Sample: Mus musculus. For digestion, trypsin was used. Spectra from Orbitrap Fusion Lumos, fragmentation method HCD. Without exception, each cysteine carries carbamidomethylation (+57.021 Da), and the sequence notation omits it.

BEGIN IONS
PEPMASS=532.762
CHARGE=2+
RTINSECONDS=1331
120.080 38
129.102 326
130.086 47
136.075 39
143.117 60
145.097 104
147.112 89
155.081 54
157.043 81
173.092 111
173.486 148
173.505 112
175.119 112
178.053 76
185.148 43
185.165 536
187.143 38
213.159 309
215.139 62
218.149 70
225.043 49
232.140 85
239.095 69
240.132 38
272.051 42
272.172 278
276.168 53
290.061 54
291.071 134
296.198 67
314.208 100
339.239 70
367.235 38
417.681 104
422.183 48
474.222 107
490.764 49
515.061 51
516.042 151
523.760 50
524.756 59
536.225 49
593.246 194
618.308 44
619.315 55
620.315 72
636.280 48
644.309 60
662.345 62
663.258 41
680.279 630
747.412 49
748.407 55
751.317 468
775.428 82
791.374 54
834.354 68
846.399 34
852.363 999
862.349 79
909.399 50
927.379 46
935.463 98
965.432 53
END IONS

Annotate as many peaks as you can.
145.10: internal TA-CO; 155.08: internal TA-H2O; 173.09: internal TA; 175.12: y1; 185.17: a2; 187.14: internal LT-CO; 213.16: b2; 215.14: internal LT; 296.20: b3-H2O; 314.21: b3; 367.24: b4-H2O; 417.68: y8-H2O++; 422.18: y3; 474.22: y9-H2O++; 523.76: p-H2O++; 536.23: y4; 593.25: y5; 663.26: y6-NH3; 680.28: y6; 751.32: y7; 834.35: y8-H2O; 852.36: y8

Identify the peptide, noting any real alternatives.
VLTASGNSCR (confident)

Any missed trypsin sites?
No.

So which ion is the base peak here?
m/z 852.363 corresponds to y8, i.e. the last 8 residues (TASGNSCR), charge 1+.

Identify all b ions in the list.
b2 and b3.